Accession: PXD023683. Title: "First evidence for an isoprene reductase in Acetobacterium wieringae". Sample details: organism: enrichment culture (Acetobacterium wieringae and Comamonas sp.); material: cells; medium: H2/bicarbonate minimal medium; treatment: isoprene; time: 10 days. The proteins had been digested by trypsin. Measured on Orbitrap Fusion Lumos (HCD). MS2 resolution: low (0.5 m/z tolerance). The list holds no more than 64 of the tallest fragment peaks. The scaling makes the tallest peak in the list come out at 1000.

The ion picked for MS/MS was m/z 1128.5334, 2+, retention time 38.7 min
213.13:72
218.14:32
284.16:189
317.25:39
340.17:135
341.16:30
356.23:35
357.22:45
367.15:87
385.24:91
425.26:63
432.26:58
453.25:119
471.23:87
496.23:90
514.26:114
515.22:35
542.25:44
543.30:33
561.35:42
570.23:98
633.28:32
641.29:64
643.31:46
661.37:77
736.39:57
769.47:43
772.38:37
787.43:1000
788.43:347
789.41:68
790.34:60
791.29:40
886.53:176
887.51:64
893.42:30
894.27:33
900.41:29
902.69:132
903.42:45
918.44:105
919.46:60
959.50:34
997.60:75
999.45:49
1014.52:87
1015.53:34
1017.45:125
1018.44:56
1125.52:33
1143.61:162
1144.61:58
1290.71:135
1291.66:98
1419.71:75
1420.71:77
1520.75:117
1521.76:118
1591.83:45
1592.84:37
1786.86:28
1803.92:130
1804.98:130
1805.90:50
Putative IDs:
* [Gln->pyro-Glu]-QEVLPDATEFEQVPEEDVAK: 0.99
Modifications: cyclisation to pyroglutamate on the N-terminus
Elemental formula: C99H150N22O38
Mass error: +1.8 ppm
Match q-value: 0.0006
Order not fixed by the main ion series: Q1-V3, P5-D6, P14-E15, A19-K20
Interpreted peaks:
m/z 213.13: a2
m/z 218.14: y2
m/z 317.25: y3
m/z 340.17: b3
m/z 425.26: a4
m/z 432.26: y4
m/z 453.25: b4
m/z 561.35: y5
m/z 736.39: b7
m/z 769.47: y7-18
m/z 787.43: y7
m/z 788.43: y7 M+1
m/z 886.53: y8
m/z 887.51: y8 M+1
m/z 893.42: y16-18^2
m/z 902.69: y16^2
m/z 997.60: y9-17
m/z 1014.52: y9
m/z 1015.53: y9 M+1
m/z 1125.52: y10-18
m/z 1143.61: y10
m/z 1144.61: y10 M+1
m/z 1290.71: y11
m/z 1291.66: y11 M+1
m/z 1419.71: y12
m/z 1420.71: y12 M+1
m/z 1520.75: y13
m/z 1521.76: y13 M+1
m/z 1591.83: y14
m/z 1592.84: y14 M+1
m/z 1786.86: y16-17
m/z 1803.92: y16
m/z 1804.98: y16 M+1